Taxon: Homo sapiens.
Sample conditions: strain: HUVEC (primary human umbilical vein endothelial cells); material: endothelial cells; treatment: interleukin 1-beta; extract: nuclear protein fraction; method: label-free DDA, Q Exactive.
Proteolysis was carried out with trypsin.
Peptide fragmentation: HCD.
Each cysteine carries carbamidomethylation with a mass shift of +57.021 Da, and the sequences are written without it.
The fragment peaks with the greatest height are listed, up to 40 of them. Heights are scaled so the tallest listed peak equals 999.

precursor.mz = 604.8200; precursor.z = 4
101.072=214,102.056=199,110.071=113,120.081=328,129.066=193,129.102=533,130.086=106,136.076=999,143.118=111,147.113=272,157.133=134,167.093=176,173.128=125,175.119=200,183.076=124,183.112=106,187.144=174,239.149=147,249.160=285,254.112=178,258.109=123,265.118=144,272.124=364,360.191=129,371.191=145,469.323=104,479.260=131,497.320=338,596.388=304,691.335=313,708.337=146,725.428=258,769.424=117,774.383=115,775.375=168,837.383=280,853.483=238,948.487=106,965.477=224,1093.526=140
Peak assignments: imm Y 136.076 | b4 497.320 | b2-NH3 2+ 120.081 | b5 596.388 | b4 2+ 249.160 | y6 837.383 | b6 725.428 | b7 853.483 | y7 965.477 | imm Q 101.072 | y1 175.119 | imm E 102.056 | b2-NH3 239.149 | y5 708.337 | int Q[Deamidated]IQ 371.191 | y8 1093.526 | int EQ 258.109 | a4 469.323
Match: VRQLVEQVEQ[Deamidated]IQKEQNYQR [moderate, 65%] / VRQLVEQVEQIQ[Deamidated]KEQNYQR [very weak, 25%] / VRQLVEQVEQIQKEQNYQR selected as M+1 [very weak, 5%]
Protein match: Transmembrane emp24 domain-containing protein 9 (TMED9, Q9BVK6) | Residues: 168-186 | Species: Homo sapiens